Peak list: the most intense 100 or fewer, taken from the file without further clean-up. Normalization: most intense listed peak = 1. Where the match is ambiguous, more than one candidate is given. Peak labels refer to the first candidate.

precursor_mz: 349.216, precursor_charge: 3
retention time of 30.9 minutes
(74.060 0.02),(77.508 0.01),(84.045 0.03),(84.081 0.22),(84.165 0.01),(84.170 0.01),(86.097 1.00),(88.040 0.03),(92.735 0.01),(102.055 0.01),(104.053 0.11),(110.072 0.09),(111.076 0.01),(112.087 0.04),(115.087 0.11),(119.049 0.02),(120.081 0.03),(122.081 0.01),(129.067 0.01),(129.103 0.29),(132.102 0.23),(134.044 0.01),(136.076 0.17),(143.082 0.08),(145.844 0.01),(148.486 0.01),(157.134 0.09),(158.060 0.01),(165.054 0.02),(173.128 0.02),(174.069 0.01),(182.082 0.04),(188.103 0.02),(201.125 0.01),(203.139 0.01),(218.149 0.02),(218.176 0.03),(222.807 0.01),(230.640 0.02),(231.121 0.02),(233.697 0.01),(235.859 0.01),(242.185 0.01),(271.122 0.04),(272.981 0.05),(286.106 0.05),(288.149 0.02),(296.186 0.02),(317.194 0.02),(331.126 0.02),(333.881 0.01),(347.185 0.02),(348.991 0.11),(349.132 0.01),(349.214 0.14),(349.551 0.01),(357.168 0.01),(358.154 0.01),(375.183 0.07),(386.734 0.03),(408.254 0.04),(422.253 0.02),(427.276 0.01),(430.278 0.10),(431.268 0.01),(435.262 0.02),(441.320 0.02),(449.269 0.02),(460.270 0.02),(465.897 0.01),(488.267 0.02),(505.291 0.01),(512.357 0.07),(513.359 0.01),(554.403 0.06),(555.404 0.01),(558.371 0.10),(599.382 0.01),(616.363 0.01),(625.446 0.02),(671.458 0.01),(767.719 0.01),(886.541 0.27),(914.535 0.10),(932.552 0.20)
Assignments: y_1 132.10 | y_2 203.14 | y_4 430.28 | y_5 558.37 | y_6 671.46 | b_2 288.15 | b_3 375.18 | b_4 488.27 | b_5 616.36 | b_6++ 386.73 | b_7++ 422.25 | b_8 914.54 | b_2-NH3 271.12 | b_3-H2O 357.17 | b_3-NH3 358.15 | a_3 347.19 | a_4 460.27 | a_8 886.54 | p+++ 349.21 | internal AA-CO 115.09 | internal AA 143.08 | internal SL-CO 173.13 | internal SL 201.13 | internal LK 242.19 | internal KRAA 427.28 | imm K-NH3 84.08 | imm L/I 86.10 | imm M 104.05 | imm R-NH3 112.09 | p+++ 13C 349.55
Possible identities:
* MRSLKRAAL, probability 0.99
Calculated monoisotopic mass: 1044.6226 Da
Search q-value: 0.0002
From protein: tRNA (guanine(37)-N(1))-methyltransferase (TRMT5, Q32P41)
Position in protein: 110-118
Taxon: Homo sapiens
Precursor neutral mass: 1044.626 Da

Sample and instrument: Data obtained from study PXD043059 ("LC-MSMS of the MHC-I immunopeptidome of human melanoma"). The sample analysed here came from Homo sapiens. Conditions of this sample: extract: MHC class I immunoprecipitated peptides. Peptides analyzed as is, no protease digest. The spectra were recorded on orbitrap.